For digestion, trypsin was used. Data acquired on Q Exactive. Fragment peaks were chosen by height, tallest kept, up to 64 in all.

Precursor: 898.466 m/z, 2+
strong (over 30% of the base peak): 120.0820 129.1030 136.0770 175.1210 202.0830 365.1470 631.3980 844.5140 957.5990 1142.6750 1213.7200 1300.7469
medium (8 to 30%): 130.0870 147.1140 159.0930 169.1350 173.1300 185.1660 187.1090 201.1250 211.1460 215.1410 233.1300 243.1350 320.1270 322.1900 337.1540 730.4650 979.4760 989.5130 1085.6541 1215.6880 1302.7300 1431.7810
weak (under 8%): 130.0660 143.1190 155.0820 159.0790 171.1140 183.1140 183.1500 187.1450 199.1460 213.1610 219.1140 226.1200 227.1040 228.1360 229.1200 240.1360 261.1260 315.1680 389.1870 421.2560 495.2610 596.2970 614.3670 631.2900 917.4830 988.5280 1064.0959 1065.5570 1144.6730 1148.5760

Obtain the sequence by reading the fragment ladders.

Neutral mass 1794.917 Da (precursor m/z 898.466, 2+).

The y-ion series, read from the C-terminus, with a start of 19.018 (water plus a proton):
y1 175.1210: +156.1032 = R
y2 322.1900: +147.0690 = F
y3 421.2560: +99.0660 = V
y5 631.3980: +210.1420 = a gap that fits L/I + P (order open)
y6 730.4650: +99.0670 = V
y7 844.5140: +114.0490 = N
y8 957.5990: +113.0850 = L/I
y9 1085.6541: +128.0551 = Q
y10 1142.6750: +57.0209 = G
y11 1213.7200: +71.0450 = A
y12 1300.7469: +87.0269 = S
y13 1431.7810: +131.0341 = M
Last y -> MH+ (whole peptide): 364.14 = residues not identified by this step

b series, N-terminal residue first, counted from a proton (1.007):
b2 202.0830: +201.0757 = a gap that fits N + S (order open)
b3 365.1470: +163.0640 = Y

Result: [201.0757 Da]YMSAGQLNV[210.1420 Da]VFR, incomplete where a mass is shown. I and L are not distinguished.

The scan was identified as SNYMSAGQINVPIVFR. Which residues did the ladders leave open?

201.0757 = SN (calculated 201.075)
210.1420 = PI (calculated 210.137)
The whole peptide comes to 1794.909 Da, against 1794.917 measured.

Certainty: very high
What each peak is: 120.0820 immonium F, 136.0770 immonium Y, 159.0790 int(SA), 175.1210 y1, 183.1500 int(PI-CO), 185.1660 int(IV-CO), 202.0830 b2, 211.1460 int(PI), 213.1610 int(IV), 228.1360 int(IN), 322.1900 y2, 337.1540 a3, 365.1470 b3, 421.2560 y3, 614.3670 y5-NH3, 631.3980 y5, 730.4650 y6, 844.5140 y7, 957.5990 y8, 1085.6541 y9, 1142.6750 y10, 1213.7200 y11, 1300.7469 y12, 1431.7810 y13